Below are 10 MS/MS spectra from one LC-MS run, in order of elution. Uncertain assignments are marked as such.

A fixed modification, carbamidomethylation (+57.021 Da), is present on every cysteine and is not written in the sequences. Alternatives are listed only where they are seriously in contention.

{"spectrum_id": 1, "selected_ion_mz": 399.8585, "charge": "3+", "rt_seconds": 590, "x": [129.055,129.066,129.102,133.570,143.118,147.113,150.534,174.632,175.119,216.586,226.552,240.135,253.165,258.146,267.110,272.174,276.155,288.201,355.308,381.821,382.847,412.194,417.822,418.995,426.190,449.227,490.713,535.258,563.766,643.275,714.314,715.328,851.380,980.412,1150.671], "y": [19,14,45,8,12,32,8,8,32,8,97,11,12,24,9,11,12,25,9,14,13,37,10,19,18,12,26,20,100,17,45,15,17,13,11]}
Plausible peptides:
  AGGDRQEAHEK: high
Modified residues: none
Peak labels: 147.11 y1; 276.16 y2; 449.23 y7^2+; 535.26 y9^2+; 563.77 y10^2+; 129.07 b2; 714.31 b7; 129.10 y1-H2O; 258.15 y2-H2O

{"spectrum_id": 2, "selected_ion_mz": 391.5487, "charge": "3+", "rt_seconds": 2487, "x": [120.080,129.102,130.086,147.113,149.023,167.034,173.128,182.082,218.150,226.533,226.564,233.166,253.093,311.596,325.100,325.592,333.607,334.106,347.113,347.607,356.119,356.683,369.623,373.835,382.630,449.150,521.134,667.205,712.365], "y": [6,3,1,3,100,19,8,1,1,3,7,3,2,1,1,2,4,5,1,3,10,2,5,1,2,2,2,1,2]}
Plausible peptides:
  SIFIHDIEAK: fairly high
Modified residues: none
Peak labels: 147.11 y1; 218.15 y2; 712.37 y6; 356.68 y6^2+; 129.10 y1-H2O; 130.09 y1-NH3; 173.13 a2; 120.08 immonium F

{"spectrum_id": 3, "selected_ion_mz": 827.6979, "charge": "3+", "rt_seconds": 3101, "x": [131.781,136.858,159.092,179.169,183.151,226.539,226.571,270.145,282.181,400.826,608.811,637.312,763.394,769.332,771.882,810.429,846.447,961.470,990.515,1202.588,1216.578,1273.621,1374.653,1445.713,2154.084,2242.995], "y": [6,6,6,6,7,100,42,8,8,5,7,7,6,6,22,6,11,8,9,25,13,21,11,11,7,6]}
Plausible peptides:
  GGQM(ox)ASEAVNCSAPDTGNMEVLAR: low
Peak labels: 990.52 y9; 1202.59 y11; 1273.62 y12; 637.31 y12^2+

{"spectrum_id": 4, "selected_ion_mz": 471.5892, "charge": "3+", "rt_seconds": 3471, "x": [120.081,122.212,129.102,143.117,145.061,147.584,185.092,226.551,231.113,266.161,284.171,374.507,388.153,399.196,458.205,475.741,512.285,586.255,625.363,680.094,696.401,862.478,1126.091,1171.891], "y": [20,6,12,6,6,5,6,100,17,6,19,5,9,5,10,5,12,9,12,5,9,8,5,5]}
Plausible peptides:
  QFEAQLAILDHK: fairly high
Modified residues: none
Peak labels: 284.17 y2; 399.20 y3; 512.29 y4; 625.36 y5; 696.40 y6; 129.10 y1-H2O; 266.16 y2-H2O; 388.15 b3-NH3; 458.21 b4-H2O; 586.26 b5-H2O; 120.08 immonium F

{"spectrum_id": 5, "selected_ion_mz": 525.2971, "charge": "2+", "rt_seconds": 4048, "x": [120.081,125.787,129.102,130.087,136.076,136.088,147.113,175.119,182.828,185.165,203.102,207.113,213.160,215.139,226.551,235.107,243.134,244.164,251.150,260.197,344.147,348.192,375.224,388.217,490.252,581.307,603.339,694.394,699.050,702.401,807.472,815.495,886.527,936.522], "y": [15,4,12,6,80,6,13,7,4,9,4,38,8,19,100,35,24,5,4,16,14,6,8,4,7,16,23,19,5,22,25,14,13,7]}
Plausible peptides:
  YALVLDDLK: high
Modified residues: none
Peak labels: 147.11 y1; 260.20 y2; 375.22 y3; 490.25 y4; 603.34 y5; 702.40 y6; 815.50 y7; 886.53 y8; 235.11 b2; 348.19 b3; 129.10 y1-H2O; 130.09 y1-NH3; 207.11 a2; 185.17 int. LV-CO; 213.16 int. LV; 344.15 int. LDD; 136.08 immonium Y
Further peaks fit a co-eluting peptide: IELLSATFR, 2+, precursor 525.30. Ions: 175.12 y1; 243.13 b2; 581.31 y5; 694.39 y6; 807.47 y7; 936.52 y8

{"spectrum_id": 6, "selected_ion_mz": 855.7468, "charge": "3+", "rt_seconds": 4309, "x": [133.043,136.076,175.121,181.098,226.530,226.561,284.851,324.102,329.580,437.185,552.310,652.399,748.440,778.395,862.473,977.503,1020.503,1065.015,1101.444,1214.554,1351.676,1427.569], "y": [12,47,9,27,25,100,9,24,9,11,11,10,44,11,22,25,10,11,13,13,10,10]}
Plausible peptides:
  YCLAQGDHGVICTLDNPVYLTR: fairly high
Modified residues: only the fixed ones
Peak labels: 175.12 y1; 552.31 y4; 748.44 y6; 862.47 y7; 977.50 y8; 1351.68 y11; 1065.02 y19^2+; 324.10 b2; 437.19 b3; 1214.55 b11; 1020.50 y18-H2O^2+; 133.04 immonium C(cam); 136.08 immonium Y

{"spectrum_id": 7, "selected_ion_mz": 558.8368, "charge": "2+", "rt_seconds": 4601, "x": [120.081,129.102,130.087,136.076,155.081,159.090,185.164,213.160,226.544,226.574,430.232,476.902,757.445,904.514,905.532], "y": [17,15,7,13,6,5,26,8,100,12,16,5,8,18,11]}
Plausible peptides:
  LVFTLLGPEK: fairly high
Modified residues: none
Peak labels: 430.23 y4; 757.45 y7; 904.51 y8; 213.16 b2; 129.10 y1-H2O; 130.09 y1-NH3; 185.16 a2; 120.08 immonium F

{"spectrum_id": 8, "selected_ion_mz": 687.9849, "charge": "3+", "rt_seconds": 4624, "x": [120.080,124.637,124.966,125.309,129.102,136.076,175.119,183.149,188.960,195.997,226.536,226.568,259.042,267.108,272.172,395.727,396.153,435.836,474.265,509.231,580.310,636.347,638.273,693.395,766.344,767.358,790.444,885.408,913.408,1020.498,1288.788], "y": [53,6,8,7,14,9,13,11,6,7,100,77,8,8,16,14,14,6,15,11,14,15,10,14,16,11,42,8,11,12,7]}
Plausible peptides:
  EHEIEQFEDDPLEYIR: high
Modified residues: none
Peak labels: 175.12 y1; 580.31 y4; 693.40 y5; 790.44 y6; 395.73 y6^2+; 1020.50 y8; 267.11 b2; 396.15 b3; 509.23 b4; 638.27 b5; 766.34 b6; 913.41 b7; 885.41 a7; 120.08 immonium F; 136.08 immonium Y

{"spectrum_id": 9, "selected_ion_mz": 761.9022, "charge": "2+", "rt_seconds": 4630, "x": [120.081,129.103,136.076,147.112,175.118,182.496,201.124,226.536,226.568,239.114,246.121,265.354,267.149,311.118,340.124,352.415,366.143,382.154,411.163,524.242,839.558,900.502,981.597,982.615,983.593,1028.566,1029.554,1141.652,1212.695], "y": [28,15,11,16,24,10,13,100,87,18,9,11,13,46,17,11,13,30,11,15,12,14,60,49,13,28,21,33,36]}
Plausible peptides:
  (ac)-MHAIQQQLWAVR: fairly high
Modified residues: acetylation on the N-terminus
Peak labels: 175.12 y1; 900.50 y7; 1028.57 y8; 1141.65 y9; 1212.70 y10; 311.12 b2; 382.15 b3

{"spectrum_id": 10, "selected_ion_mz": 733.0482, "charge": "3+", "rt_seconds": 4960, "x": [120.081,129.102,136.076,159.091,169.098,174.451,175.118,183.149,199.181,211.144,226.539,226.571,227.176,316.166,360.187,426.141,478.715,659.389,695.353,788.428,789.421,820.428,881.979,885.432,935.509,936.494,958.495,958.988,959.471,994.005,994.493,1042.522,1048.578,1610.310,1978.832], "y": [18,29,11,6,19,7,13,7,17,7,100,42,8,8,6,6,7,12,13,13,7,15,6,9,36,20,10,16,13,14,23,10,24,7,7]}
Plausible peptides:
  IPAFEGSDGFKLFETQAIAR: fairly high
Modified residues: none
Peak labels: 175.12 y1; 659.39 y6; 788.43 y7; 935.51 y8; 1048.58 y9; 820.43 y15^2+; 958.50 y17^2+; 994.01 y18^2+; 1042.52 y19^2+; 695.35 y19^3+; 211.14 b2; 183.15 a2; 316.17 int. PAF; 120.08 immonium F; 958.99 y17^2+ 13C

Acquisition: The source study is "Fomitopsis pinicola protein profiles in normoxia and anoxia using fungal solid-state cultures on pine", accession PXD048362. The sample originates from Fomitopsis pinicola. Cleavage enzyme: trypsin. Instrument used: Orbitrap Exploris 480.